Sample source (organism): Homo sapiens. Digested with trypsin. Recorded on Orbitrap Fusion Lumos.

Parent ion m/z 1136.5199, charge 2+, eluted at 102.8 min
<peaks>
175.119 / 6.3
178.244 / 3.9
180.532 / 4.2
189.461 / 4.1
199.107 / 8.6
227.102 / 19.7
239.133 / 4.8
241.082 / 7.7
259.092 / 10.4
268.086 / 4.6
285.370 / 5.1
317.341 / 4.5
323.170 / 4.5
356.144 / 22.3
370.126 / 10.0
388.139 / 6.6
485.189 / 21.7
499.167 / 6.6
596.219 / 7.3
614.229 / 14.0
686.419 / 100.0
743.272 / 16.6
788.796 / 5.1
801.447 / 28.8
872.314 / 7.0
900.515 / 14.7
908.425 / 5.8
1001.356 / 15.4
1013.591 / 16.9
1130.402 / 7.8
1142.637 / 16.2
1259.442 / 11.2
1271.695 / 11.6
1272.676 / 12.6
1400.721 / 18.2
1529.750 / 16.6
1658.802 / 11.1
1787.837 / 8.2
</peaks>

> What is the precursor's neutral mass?
2271.025 Da. Working: subtract the proton mass 1.00728 from the m/z, then multiply by 2.

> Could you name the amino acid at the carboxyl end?
That is arginine (R).

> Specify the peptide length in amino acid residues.
Number of residues: 19.

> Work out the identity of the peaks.
175.119: y1 +R | 686.419: y6 | 801.447: y7 +D | 900.515: y8 +V | 1013.591: y9 +L | 1142.637: y10 +E | 1271.695: y11 +E | 1400.721: y12 +E | 1529.750: y13 +E | 1658.802: y14 +E | 1787.837: y15 +E | 227.102: b2 +PE | 356.144: b3 +E | 485.189: b4 +E | 614.229: b5 +E | 743.272: b6 +E | 872.314: b7 +E | 1001.356: b8 +E | 1130.402: b9 +E | 1259.442: b10 +E | 596.219: b5-H2O | 199.107: a2 | 241.082: int(EE-H2O) | 259.092: int(EE)

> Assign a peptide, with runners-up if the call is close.
PEEEEEEEEELVDPLTTVR, 0.99

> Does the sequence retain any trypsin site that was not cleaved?
No missed cleavages.

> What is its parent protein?
Cytochrome b-c1 complex subunit 6-like, mitochondrial (UQCRHL, A0A096LP55), residues 16 to 34; the same sequence is also encoded elsewhere (other genes: 1).